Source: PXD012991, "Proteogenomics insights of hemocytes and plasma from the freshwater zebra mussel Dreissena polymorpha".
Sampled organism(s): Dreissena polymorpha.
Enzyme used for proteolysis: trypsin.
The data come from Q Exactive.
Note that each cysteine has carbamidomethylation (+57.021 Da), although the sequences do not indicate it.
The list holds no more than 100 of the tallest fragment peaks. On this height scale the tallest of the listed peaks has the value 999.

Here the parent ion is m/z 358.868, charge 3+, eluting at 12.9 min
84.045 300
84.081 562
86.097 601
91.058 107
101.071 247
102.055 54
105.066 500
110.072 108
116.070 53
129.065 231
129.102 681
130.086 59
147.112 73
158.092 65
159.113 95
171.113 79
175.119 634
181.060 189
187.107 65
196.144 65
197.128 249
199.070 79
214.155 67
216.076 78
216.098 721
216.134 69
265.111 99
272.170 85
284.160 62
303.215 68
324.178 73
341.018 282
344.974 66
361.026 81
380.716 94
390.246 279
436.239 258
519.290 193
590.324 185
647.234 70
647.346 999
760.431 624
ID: VSQLGAESKR (confidence 99%)
Modified residues: none
Calculated mass: 1073.5829 Da
Matched intensity: 68%
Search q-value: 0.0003
Protein match: Uncharacterized protein (DPMN_194383, A0A9D3Y057)
Position in protein: 194-203
Taxon: Dreissena polymorpha
Fragment ions: imm. E-H2O (84.045), imm. K-NH3 (84.081), imm. L/I (86.097), imm. Q (101.071), imm. E (102.055), int GA (129.065), y1-NH3 (158.092), a2 (159.113), int LG (171.113), y1 (175.119), b2 (187.107), int SQ (216.098), int SK (216.134), y2 (303.215), y6^2 (324.178), y7^2 (380.716), y3 (390.246), y8-NH3^2 (436.239), y4 (519.290), y5 (590.324), y6 (647.346), y7 (760.431)